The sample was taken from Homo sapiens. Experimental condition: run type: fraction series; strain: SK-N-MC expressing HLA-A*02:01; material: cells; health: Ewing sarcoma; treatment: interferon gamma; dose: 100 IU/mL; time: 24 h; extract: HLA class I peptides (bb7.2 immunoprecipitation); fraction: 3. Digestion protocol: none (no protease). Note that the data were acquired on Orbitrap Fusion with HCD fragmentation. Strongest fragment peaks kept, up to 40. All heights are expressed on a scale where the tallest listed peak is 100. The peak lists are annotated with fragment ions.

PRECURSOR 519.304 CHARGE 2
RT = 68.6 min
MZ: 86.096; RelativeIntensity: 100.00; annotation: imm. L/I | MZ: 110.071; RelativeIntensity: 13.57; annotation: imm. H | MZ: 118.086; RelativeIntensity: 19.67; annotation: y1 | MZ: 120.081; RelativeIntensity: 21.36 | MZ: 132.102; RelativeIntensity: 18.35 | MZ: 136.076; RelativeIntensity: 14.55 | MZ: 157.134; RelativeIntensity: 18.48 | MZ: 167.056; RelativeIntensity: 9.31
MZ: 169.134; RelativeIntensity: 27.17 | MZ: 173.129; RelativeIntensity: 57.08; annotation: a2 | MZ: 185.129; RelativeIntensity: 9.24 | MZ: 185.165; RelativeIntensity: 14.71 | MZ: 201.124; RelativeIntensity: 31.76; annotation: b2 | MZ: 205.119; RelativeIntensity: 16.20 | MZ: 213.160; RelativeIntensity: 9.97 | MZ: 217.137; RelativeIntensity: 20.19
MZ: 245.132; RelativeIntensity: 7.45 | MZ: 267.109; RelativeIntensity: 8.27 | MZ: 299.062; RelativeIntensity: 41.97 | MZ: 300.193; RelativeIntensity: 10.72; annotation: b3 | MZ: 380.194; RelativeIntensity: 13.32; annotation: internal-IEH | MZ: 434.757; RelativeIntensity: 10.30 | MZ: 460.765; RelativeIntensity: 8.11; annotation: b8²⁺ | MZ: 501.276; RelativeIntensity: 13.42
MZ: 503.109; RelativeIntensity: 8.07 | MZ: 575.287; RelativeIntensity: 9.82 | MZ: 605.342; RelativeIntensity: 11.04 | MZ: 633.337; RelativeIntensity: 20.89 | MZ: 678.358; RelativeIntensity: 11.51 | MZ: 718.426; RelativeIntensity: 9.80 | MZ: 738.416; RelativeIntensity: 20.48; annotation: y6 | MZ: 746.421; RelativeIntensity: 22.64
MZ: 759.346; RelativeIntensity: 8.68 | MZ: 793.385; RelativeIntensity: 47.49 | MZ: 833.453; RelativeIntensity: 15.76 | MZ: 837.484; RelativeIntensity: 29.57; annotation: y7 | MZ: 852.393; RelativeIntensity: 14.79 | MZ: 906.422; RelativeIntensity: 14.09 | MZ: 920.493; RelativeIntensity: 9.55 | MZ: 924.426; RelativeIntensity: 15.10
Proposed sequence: SLVIEHIQV (strong)
Mods: none; Formula: C47H80N12O14; Theoretical neutral mass: 1036.5917 Da; Intensity explained: 39%; Neutral mass: 1036.593 Da; Order not shown by the fragments: S1-L2, I4-Q8
Looks chimeric with: LMDGRDAFL, 2+, precursor 519.26. Ions: 132.102 -> y1, 245.132 -> b2, 678.358 -> y6, 759.346 -> b7, 793.385 -> y7, 924.426 -> y8